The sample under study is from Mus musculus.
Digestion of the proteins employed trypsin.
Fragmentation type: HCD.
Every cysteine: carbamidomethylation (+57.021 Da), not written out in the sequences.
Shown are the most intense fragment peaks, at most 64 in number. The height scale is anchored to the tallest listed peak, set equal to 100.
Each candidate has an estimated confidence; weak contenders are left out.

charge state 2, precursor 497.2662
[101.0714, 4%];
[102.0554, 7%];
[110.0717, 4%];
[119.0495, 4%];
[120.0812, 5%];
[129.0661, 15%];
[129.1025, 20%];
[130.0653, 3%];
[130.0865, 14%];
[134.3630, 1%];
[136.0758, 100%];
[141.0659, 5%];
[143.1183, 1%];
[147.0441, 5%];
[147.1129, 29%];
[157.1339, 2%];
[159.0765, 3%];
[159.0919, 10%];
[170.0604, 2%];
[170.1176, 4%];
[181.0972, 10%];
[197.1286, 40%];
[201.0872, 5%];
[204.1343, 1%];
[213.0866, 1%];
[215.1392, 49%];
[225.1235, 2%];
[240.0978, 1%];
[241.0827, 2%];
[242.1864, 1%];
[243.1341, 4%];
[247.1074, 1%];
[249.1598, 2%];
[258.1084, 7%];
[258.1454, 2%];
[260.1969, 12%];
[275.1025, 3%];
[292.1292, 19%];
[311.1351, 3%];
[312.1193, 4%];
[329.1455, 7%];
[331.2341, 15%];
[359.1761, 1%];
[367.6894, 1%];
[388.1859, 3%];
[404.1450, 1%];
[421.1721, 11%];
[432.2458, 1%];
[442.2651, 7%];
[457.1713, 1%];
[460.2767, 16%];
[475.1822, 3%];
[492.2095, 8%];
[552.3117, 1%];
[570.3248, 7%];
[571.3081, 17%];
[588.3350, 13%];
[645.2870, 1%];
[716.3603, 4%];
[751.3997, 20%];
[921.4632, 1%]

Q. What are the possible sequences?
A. EIYQEALK - 0.99

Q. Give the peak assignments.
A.
imm. Q	101.07
a1	102.06
y1-H2O	129.10
y1-NH3	130.09
imm. Y	136.08
y1	147.11
int. EA	201.09
a2	215.14
b2-H2O	225.12
int. QE-H2O	240.10
y2-H2O	242.19
b2	243.13
int. QE	258.11
y2	260.20
int. YQ	292.13
int. QEA-H2O	311.14
int. QEA	329.15
y3	331.23
y6-NH3++	367.69
b3-H2O	388.19
int. YQE	421.17
y4-H2O	442.27
y4	460.28
int. YQEA	492.21
y5-H2O	570.32
y5-NH3	571.31
y5	588.34
b5-H2O	645.29
y6	751.40

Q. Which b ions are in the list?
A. b2.

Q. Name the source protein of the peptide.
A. Tetratricopeptide repeat protein 19, mitochondrial (Ttc19, Q8CC21), residues 329 to 336.